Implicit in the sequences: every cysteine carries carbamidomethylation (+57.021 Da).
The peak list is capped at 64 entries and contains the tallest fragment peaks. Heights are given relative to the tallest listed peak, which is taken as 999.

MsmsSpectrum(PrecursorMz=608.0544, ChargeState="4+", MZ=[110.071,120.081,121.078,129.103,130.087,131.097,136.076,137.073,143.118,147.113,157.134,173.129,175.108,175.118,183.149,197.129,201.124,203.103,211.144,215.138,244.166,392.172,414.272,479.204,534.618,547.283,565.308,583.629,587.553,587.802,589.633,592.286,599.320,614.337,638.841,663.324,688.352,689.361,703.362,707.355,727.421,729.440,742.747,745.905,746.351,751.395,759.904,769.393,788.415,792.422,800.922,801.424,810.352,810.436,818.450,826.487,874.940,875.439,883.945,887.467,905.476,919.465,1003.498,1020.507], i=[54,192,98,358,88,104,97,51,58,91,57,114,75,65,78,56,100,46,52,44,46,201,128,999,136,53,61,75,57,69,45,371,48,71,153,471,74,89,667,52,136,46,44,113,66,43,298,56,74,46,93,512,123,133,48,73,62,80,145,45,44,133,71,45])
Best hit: KVLQM[Oxidation]LRDEFELTM[Oxidation]ALSGCR (99%)
Cleavages seen: 10 of 19
Measured neutral mass: 2428.188 Da
Assigned peaks:
175.118,y(1)
392.172,y(3)
479.204,y(4)
592.286,y(5)
663.324,y(6)
729.440,b(6)
565.308,b(9)^2
638.841,b(10)^2
703.362,b(11)^2
759.904,b(12)^2
883.945,b(14)^2
589.633,b(14)^3
919.465,b(15)^2
211.144,b(2)-NH3
599.320,b(5)-NH3
751.395,b(12)-NH3^2
801.424,b(13)-H2O^2
874.940,b(14)-H2O^2
875.439,b(14)-NH3^2
173.129,LS-CO internal
197.129,LT-H2O internal
201.124,LS internal
215.138,LT internal
120.081,imm(F)

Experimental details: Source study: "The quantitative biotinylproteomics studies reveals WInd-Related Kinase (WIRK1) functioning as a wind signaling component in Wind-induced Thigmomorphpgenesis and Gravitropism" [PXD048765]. Organism: Arabidopsis thaliana. Sample details: material: aerial parts; treatment: wind 4 m/s for 5 min; genotype: MKK1-TurboID transgenic. Tandem mass spectra were obtained on Orbitrap Fusion Lumos.